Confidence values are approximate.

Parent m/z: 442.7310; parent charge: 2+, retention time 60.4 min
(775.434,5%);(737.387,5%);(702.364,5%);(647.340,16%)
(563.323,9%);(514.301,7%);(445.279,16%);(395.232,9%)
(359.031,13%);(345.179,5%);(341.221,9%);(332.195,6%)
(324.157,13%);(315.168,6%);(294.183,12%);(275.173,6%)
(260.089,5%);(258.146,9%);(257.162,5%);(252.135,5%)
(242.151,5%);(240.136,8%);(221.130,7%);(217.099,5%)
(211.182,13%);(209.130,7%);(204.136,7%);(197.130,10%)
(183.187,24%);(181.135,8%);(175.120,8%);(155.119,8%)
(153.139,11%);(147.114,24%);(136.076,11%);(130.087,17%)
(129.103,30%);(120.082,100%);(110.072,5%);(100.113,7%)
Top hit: FNDITFK
Conf.: very strong, 98%
Modifications: none
Elemental formula: C42H61N9O12
Calculated monoisotopic mass: 883.4440 Da
Precursor error: +3.9 ppm
Neutral mass: 883.447 Da
Stretches of unproven order: N2-I4
Annotation: 147.114 y1; 294.183 y2; 395.232 y3; 737.387 y6; 129.103 y1-18; 130.087 y1-17; 120.082 imm(F)

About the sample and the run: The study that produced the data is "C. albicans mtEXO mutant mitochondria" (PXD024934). The specimen is from Candida albicans. Sample conditions: material: isolated mitochondria; extract: FASP trypsin digest. Proteins were digested with trypsin. Note that the data were acquired on LTQ Orbitrap Elite with HCD fragmentation.